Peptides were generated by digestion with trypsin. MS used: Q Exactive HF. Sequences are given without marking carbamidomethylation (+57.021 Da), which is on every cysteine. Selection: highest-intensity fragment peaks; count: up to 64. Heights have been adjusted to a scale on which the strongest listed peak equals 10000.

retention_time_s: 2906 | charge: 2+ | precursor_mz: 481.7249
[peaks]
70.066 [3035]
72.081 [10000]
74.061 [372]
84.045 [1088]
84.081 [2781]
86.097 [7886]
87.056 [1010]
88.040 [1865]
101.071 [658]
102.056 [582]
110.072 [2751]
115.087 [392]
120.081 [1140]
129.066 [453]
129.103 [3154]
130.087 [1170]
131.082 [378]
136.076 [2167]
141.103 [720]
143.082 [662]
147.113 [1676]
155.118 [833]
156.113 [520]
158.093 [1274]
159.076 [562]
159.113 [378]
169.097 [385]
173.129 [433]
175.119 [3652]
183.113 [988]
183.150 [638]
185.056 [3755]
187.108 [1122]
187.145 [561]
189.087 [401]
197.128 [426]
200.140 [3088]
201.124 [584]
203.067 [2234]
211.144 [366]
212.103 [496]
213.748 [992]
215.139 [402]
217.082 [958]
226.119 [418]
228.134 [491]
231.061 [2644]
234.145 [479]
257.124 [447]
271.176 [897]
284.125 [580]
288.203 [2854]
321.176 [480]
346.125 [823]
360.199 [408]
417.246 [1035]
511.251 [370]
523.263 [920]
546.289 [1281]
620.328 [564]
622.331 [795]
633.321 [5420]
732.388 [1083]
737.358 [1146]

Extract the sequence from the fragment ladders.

The precursor appears at m/z 481.7249 with charge 2+; its neutral mass is 961.435 Da.

y series, reading in from the C-terminus, initial value water plus a proton (19.018):
y1 175.119: +156.101 = R
y2 288.203: +113.084 = L/I
y3 417.246: +129.043 = E
y4 546.289: +129.043 = E
y5 633.321: +87.032 = S
y6 732.388: +99.067 = V
Interval from the last y ion to the full peptide (MH+): 230.05 = tentatively D + D

Result: {230.05}VSEELR, incomplete where a mass is shown. Any L could be I.

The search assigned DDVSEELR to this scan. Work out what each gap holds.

DD accounts for the 230.05 gap (calc. 230.054).
Its calculated mass is 961.435 Da, and the precursor gives 961.435.

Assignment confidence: almost certain
Identified fragments:
y1 175.119
y2 288.203
y3 417.246
y4 546.289
y5 633.321
y6 732.388
b2 231.061
y1-NH3 158.093
y2-NH3 271.176
a1 88.040
a2 203.067
VS-CO internal 159.113
VS-H2O internal 169.097
VS internal 187.108
SE-CO internal 189.087
SE internal 217.082
SEE internal 346.125
imm V 72.081
imm E-H2O 84.045
imm L/I 86.097
imm E 102.056